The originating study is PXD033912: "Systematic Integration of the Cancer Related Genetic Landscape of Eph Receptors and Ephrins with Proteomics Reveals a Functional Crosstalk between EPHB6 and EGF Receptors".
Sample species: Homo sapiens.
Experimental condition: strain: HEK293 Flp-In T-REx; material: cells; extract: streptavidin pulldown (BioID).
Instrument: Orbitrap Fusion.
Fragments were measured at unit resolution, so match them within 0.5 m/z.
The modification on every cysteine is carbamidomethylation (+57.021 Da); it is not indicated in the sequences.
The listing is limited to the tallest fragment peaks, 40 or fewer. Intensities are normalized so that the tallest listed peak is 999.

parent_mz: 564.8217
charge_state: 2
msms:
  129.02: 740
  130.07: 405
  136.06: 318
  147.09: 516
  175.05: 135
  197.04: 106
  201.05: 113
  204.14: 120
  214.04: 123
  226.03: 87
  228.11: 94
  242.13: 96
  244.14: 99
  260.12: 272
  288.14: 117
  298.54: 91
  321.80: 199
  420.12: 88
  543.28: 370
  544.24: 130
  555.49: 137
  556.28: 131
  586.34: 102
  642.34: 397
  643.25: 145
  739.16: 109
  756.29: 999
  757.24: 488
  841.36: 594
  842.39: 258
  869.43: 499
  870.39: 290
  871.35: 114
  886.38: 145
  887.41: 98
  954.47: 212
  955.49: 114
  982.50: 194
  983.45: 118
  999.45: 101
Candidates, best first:
- REQEVNILK, 80%
Precursor neutral mass: 1127.629 Da
Fragment matches: {"a1": 129.02, "y1": 147.09, "y2-H2O": 242.13, "y4^2+": 244.14, "y2": 260.12, "b5^2+": 321.80, "b4": 543.28, "b4 iso1": 544.24, "y5": 586.34, "b5": 642.34, "b5 iso1": 643.25, "b6": 756.29, "b6 iso1": 757.24, "b7": 869.43, "b7 iso1": 870.39, "y8-H2O or a8": 954.47, "b8": 982.50, "b8 iso1": 983.45}